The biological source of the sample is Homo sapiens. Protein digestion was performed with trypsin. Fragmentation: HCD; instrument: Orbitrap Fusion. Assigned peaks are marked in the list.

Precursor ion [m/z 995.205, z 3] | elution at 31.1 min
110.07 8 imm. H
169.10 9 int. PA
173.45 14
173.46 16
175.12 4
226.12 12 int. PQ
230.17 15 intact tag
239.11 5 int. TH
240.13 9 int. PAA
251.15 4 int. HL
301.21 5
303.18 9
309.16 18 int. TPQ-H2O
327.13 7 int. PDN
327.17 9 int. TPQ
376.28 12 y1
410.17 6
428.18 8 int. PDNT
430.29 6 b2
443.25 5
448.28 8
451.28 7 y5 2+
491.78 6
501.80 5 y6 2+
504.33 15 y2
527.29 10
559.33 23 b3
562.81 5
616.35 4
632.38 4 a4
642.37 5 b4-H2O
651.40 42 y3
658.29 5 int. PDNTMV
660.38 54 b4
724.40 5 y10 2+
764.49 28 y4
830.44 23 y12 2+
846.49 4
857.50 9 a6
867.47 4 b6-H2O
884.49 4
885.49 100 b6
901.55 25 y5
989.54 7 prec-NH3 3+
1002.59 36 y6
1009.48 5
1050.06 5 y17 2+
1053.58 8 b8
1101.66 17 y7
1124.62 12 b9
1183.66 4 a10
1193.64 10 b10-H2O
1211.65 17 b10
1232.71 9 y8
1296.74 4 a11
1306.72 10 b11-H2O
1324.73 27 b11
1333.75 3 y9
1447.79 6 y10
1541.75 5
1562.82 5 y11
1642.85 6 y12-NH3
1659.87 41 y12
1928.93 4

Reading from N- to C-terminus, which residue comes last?
K, lysine.

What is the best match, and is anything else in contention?
[TMT6plex]-SLETPQPAASLPDNTMVTHLFQK[TMT6plex] [0.99]

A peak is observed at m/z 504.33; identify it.
Ion y2 is the peak at m/z 504.33: the last 2 residues (QK), charge 1+.

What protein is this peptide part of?
Serine/threonine-protein phosphatase 6 regulatory subunit 2 (PPP6R2, O75170), residues 427 to 449.

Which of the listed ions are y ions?
y1, y2, y3, y4, y5, y6, y7, y8, y9, y10, y11, y12 and y17.

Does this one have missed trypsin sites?
Missed cleavages: none.